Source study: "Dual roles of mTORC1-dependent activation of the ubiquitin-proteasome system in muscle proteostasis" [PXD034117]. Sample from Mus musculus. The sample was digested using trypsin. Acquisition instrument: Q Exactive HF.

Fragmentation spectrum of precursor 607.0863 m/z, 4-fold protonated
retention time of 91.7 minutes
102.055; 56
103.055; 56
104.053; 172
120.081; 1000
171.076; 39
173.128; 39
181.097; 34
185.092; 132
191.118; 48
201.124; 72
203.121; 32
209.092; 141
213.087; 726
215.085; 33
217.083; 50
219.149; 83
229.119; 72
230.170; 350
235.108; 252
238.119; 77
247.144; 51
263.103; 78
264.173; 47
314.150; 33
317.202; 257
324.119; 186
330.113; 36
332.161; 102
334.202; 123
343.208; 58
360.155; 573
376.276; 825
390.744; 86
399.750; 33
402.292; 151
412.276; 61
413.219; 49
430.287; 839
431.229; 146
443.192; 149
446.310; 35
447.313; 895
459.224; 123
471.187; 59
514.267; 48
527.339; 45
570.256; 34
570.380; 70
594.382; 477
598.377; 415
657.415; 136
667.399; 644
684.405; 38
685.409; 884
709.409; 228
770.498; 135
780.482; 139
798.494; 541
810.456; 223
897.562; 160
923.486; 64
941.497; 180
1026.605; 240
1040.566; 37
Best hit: [TMT6plex]-SLPASLVEPDFVMTDFAK[TMT6plex]
Estimated confidence: almost certain, 99%
Formula: C106[13C]8H179N21[15N]2O32S | Monoisotopic mass: 2424.3016 Da | Mass error: +6.0 ppm | Bond coverage: 15 of 17 | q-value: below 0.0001 | Organism: Mus musculus | Precursor neutral mass: 2424.316 Da | Order not fixed by the main ion series: P9-F11
Peak labels:
imm. F 120.081
y2 447.313
b5 685.409
b2 430.287
y1 376.276
int PD 213.087
b5-H2O 667.399
int PDF 360.155
b6 798.494
y3 594.382
b4 598.377
cleaved tag 230.170
b1 317.202
int DF-CO 235.108
b8 1026.605
y4 709.409
y5 810.456
y6 941.497
imm. M 104.053
b7 897.562
a2 402.292
b6-H2O 780.482
a5 657.415
a6 770.498
int PD-CO 185.092
int PDFV 459.224
int FV-CO 219.149
int DF 263.103
int VE 229.119
int SL 201.124
a4 570.380
y6-H2O 923.486
b2-H2O 412.276
imm. E 102.055
int FV 247.144
int TD 217.083
b3 527.339
int SL-CO 173.128
y7 1040.566